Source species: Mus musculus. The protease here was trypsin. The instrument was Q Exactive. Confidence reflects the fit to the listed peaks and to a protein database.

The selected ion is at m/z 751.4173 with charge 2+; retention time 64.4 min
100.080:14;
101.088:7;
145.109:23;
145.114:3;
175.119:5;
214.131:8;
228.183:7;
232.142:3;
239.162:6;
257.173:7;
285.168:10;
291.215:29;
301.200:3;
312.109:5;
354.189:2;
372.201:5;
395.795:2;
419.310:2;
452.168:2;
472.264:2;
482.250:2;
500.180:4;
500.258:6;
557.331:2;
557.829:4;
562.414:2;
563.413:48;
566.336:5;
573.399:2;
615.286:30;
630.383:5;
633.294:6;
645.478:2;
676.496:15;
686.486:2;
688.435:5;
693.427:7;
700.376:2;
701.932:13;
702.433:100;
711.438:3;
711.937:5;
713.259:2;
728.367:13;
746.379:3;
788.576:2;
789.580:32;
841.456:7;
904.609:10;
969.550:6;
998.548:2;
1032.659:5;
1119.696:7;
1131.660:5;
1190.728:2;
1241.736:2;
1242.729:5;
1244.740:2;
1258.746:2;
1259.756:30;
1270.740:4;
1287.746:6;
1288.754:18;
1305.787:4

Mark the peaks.
cleaved tag	145.109
b2-H3PO4	285.168
y1	291.215
b1	312.109
b3-H3PO4	372.201
b3-H2O	452.168
b4-H3PO4	500.258
b8-H3PO4(2+)	557.331
y2	563.413
b5-H3PO4	615.286
y3	676.496
precursor-H3PO4(2+)	702.433
b5	713.259
b6-H3PO4	728.367
y4	789.580
b7-H3PO4	841.456
y5	904.609
y6	1032.659
y7	1119.696
y8	1190.728

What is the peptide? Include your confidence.
(+144.10)-S(+79.97)ASQDLIK(+144.10)K(+144.10) (fairly confident)

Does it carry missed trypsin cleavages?
Count: 1. Location: after K8.

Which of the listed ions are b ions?
b1 and b5.